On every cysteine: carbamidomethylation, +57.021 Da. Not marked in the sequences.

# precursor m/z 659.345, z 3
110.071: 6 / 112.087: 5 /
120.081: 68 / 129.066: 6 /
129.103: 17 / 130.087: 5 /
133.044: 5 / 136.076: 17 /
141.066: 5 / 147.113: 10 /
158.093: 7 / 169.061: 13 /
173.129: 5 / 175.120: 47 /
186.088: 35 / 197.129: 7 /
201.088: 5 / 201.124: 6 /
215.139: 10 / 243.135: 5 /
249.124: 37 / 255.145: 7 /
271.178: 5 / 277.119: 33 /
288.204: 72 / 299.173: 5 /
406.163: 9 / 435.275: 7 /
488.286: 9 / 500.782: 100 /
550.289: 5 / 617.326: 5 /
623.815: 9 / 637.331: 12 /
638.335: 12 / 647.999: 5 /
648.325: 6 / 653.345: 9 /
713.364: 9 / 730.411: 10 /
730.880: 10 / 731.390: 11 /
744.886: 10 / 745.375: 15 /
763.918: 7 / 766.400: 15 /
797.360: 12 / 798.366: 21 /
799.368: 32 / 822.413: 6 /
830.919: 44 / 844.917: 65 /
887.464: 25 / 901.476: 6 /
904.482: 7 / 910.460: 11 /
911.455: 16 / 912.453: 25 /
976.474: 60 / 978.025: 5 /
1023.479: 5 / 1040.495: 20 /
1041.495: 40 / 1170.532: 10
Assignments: 175.12 [y1 +R], 288.20 [y2 +L], 488.29 [y4 +AE], 617.33 [y5 +E], 730.41 [y6 +L], 500.78 [y9^2 +GGR], 763.92 [y14^2], 186.09 [b2 +GQ], 299.17 [b3 +L], 976.47 [b9], 623.82 [b12^2 +GGR], 844.92 [b16^2], 830.92 [y15-17^2], 887.46 [y16-17^2], 169.06 [b2-17], 158.09 [a2], 271.18 [a3], 653.35 [parent-18^3], 201.09 [internal-EA], 215.14 [internal-LE-28], 243.14 [internal-LE], 112.09 [imm R-17]
Peptide: GQLEALQVDGGRLEAELR + a sodium ion in place of a proton (+21.982 Da) (site open)
ID confidence: probable
Other candidates: nothing close
Taxon: Homo sapiens
Precursor neutral mass: 1975.013 Da

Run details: organism=Homo sapiens. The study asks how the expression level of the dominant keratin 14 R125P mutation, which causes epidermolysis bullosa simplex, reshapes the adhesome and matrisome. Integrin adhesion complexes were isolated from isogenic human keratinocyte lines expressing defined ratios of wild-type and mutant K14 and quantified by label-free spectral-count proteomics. enzyme=trypsin. The instrument in this experiment was Q Exactive HF.